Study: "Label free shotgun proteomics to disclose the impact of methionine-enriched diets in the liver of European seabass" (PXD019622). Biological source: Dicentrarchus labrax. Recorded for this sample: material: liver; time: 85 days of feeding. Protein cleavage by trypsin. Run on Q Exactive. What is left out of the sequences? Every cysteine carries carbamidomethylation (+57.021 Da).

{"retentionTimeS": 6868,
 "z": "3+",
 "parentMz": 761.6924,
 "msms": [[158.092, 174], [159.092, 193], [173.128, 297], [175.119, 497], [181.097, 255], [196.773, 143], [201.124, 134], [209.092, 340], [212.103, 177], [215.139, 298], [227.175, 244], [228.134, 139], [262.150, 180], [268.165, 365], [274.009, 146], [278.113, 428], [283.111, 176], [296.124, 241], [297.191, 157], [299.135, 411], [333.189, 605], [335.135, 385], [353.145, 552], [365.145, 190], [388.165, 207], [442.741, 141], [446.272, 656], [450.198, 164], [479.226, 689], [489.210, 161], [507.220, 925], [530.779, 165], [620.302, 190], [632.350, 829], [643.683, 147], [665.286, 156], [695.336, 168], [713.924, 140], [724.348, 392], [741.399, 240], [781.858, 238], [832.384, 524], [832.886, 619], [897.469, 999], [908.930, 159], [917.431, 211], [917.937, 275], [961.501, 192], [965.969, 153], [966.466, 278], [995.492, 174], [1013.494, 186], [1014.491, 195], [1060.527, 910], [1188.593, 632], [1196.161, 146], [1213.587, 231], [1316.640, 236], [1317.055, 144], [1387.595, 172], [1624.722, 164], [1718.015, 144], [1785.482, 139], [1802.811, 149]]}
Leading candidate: [-17.0265]-QPSGPGLTDMQQYHQWLASR
Estimated probability: 0.99
Runners-up: none found
Modified residues: cyclisation to pyroglutamate on the N-terminus | Chemical formula: C100H147N29O31S | Monoisotopic mass: 2282.0539 Da | Mass error: +0.7 ppm | Backbone bonds with an ion: 17 of 19 | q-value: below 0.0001 | Precursor neutral mass: 2282.055 Da | Order not shown by the fragments: Q1-P2, H14-Q15
Fragment annotation: 175.119 = y1; 262.150 = y2; 333.189 = y3; 446.272 = y4; 632.350 = y5; 897.469 = y7; 1060.527 = y8; 1188.593 = y9; 1316.640 = y10; 724.348 = y11^2; 781.858 = y12^2; 832.384 = y13^2; 917.431 = y15^2; 965.969 = y16^2; 209.092 = b2; 296.124 = b3; 353.145 = b4; 450.198 = b5; 507.220 = b6; 620.302 = b7; 158.092 = y1-NH3; 908.930 = y15-NH3^2; 278.113 = b3-H2O; 335.135 = b4-H2O; 489.210 = b6-H2O; 181.097 = a2; 479.226 = a6; 212.103 = internal GPG; 215.139 = internal LT; 268.165 = internal PGL; 299.135 = internal SGPG; 388.165 = internal MQQ; 159.092 = immonium W; 832.886 = y13^2 iso1; 917.937 = y15^2 iso1; 966.466 = y16^2 iso1